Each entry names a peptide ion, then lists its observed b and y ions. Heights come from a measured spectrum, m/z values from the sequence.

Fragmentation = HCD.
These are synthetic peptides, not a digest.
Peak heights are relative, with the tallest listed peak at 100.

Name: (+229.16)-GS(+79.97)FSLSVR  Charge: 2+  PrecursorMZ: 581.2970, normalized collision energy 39
175.119 100 y1
274.187 11 y2
287.192 18 b1
361.219 14 y3
454.190 5 b2
474.303 8 y4
561.336 8 y5
688.290 3 b4
708.404 12 y6

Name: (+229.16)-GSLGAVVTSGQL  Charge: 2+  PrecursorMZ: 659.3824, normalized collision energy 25
260.160 16 y2
317.182 11 y3
404.214 12 y4
505.262 21 y5
604.330 7 y6
615.366 27 b5
714.435 69 b6
813.503 100 b7
914.551 52 b8
1001.583 19 b9
1058.604 18 b10

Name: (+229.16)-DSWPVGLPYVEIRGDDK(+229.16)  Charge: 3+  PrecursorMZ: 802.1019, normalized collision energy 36
345.197 54 b1
376.276 85 y1
432.229 69 b2
466.772 62 y6++
491.303 31 y2
618.308 85 b3
663.351 31 y4
710.885 38 y10++
767.427 8 y11++
795.938 23 y12++
814.430 23 b5
845.472 15 y13++
871.451 54 b6
893.999 100 y14++
957.502 23 b15++
984.535 54 b7
987.038 8 y15++
1015.015 31 b16++
1030.554 23 y16++
1420.763 23 y10

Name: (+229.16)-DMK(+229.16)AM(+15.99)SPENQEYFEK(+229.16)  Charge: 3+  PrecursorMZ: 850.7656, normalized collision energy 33
326.697 2 y3++
345.197 41 b1
376.276 81 y1
417.251 16 b3++
452.770 22 b4++
476.238 8 b2
505.318 66 y2
526.288 28 b5++
569.804 38 b6++
652.387 92 y3
658.322 3 y8++
682.851 29 b8++
706.848 17 y9++
739.873 31 b9++
803.902 33 b10++
815.450 100 y4
833.496 9 b3
859.401 4 y12++
868.423 46 b11++
904.533 10 b4
944.493 45 y5
949.955 16 b12++
1023.489 4 b13++
1051.568 5 b5
1072.551 18 y6
1088.011 5 b14++
1103.550 4 y14++
1138.600 6 b6
1186.594 16 y7
1315.637 3 y8
1412.690 13 y9
1499.722 5 y10

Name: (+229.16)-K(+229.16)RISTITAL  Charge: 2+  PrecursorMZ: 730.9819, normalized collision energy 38
132.102 8 y1
203.139 14 y2
304.187 5 y3
472.326 13 b4++
522.850 40 b5++
579.392 46 b6++
587.428 6 b1
629.916 100 b7++
665.435 83 b8++
743.529 3 b2
874.536 7 y8
1044.693 4 b5
1258.825 6 b7

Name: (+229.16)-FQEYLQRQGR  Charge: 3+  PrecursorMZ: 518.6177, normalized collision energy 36
175.119 18 y1
232.140 9 y2
258.654 3 y4++
322.683 3 y5++
360.199 20 y3
377.239 17 b1
379.225 3 y6++
460.757 54 y7++
505.297 38 b2
516.300 2 y4
525.278 5 y8++
589.307 16 y9++
597.827 9 b7++
634.340 100 b3
644.359 3 y5
661.856 5 b8++
690.367 21 b9++
757.443 2 y6
797.403 45 b4
910.487 11 b5
920.506 2 y7
1038.546 3 b6
1049.549 1 y8
1177.607 1 y9

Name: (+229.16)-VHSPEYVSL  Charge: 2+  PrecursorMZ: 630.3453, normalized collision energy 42
110.071 4 imm. H
132.102 12 y1
219.134 23 y2
325.695 22 b4++
329.239 33 b1
390.216 100 b5++
466.298 55 b2
471.748 11 b6++
553.330 83 b3
650.382 2 b4
779.425 40 b5
942.488 8 b6

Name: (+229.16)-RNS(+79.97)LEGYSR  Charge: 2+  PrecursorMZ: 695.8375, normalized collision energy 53
175.119 100 y1
262.151 16 y2
386.271 30 b1
425.214 7 y3
482.236 43 y4
500.314 7 b2
611.278 7 y5
724.362 8 y6